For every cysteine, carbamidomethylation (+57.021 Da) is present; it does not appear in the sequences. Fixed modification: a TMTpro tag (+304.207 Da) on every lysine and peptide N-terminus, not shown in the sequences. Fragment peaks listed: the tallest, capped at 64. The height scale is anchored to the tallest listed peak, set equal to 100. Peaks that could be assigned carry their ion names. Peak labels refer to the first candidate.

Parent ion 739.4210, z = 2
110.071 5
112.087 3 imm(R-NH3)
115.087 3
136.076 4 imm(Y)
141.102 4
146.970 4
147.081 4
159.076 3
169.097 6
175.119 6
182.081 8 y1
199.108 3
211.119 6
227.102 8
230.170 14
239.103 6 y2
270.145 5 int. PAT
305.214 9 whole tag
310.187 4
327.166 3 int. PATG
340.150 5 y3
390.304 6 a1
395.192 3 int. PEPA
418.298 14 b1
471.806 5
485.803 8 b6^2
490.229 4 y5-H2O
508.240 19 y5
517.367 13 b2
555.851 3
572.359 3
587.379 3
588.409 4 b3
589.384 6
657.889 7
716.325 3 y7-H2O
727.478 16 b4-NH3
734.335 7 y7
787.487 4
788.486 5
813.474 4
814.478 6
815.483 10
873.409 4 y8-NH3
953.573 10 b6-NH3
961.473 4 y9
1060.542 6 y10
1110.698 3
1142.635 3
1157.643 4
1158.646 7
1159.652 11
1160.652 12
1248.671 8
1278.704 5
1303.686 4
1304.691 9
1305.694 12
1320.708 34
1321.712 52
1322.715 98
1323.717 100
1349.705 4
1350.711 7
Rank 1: LVARPEPATGY - 99%
Precursor mass error: +0.9 ppm
Share of listed intensity explained: 25%
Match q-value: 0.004
Organism: Homo sapiens
Precursor neutral mass: 1476.827 Da
Cleavage: one end was not made by the enzyme
Order not fixed by the main ion series: P5-E6, P7-A8

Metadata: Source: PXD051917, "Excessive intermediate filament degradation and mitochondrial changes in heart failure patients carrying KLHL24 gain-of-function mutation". Source species: Homo sapiens. The study asks how a gain-of-function mutation in the ubiquitin ligase adaptor KLHL24 causes heart failure. It compares patient-derived induced pluripotent stem cell cardiomyocytes carrying the mutation with gene-repaired isogenic controls by TMT proteomics, and patient left ventricle tissue with control tissue by label-free proteomics. The sample was digested using trypsin. Spectra were recorded on Orbitrap Exploris 480 using HCD fragmentation.